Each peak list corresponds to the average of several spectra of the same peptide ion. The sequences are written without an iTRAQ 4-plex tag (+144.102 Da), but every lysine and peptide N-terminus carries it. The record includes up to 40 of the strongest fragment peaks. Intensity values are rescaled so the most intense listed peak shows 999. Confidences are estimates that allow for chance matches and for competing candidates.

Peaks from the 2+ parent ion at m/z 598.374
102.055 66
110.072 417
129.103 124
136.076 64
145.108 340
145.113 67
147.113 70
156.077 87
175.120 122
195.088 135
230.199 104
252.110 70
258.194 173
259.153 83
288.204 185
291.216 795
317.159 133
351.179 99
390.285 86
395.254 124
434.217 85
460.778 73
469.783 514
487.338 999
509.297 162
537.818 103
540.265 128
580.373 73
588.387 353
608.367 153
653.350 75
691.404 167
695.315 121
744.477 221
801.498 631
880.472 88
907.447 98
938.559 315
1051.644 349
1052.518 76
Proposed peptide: LHGGVTPVK (secure, 99%)
Mods: only the fixed ones | Protein's organism: Plasmodium falciparum | Order taken from the database: none
Assignments:
- imm. H, 110.072
- tag ion, 145.108
- HG internal, 195.088
- a1, 230.199
- HGG internal, 252.110
- b1, 258.194
- y1, 291.216
- HGGV internal, 351.179
- y2, 390.285
- b2, 395.254
- y8-18^2, 460.778
- y8^2, 469.783
- y3, 487.338
- b4, 509.297
- a5, 580.373
- y4, 588.387
- b5, 608.367
- b6-18, 691.404
- y6, 744.477
- y7, 801.498
- y8, 938.559

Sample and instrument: Derived from Plasmodium falciparum. Fragmentation was done with HCD.